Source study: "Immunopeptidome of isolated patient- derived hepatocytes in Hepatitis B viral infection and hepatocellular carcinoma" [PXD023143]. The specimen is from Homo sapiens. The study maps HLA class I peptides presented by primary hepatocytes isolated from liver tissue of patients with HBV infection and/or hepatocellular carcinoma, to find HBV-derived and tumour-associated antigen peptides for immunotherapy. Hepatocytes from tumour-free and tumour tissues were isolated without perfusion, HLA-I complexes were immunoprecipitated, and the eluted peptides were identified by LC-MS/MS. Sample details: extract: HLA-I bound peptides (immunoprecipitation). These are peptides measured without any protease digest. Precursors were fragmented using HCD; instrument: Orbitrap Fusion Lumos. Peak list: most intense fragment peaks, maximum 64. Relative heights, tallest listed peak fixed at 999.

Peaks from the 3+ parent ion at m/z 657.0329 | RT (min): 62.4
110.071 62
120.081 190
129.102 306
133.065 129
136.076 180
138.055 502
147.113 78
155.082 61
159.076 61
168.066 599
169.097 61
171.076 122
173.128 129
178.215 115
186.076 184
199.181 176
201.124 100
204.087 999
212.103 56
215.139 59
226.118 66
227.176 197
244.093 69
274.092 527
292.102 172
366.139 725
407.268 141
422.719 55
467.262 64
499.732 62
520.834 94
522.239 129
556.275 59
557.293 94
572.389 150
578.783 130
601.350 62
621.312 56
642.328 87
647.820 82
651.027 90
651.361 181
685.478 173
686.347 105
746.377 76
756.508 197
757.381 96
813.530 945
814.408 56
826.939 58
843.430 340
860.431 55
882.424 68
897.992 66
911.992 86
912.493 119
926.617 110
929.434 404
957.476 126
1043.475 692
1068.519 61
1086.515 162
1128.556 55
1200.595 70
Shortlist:
1. SLERAEAGDNLGALVRGLK (confidence 99%)
Molecular formula: C83H145N27O28
Error: +0.8 ppm
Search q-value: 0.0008
Order taken from the database: S1-L2, E3-E6, V15-R16, G17-L18
Fragment ions: {"147.113": "y1", "572.389": "y5", "685.478": "y6", "756.508": "y7", "813.530": "y8", "407.268": "y8++", "926.617": "y9", "520.834": "y10++", "201.124": "b2", "686.347": "b6", "757.381": "b7", "814.408": "b8", "929.434": "b9", "1043.475": "b10", "522.239": "b10++", "578.783": "b11++", "826.939": "b16++", "911.992": "b18++", "129.102": "y1-H2O", "173.128": "a2", "651.027": "p-H2O+++", "651.361": "p-NH3+++", "244.093": "int. AGD", "912.493": "b18++ isotope"}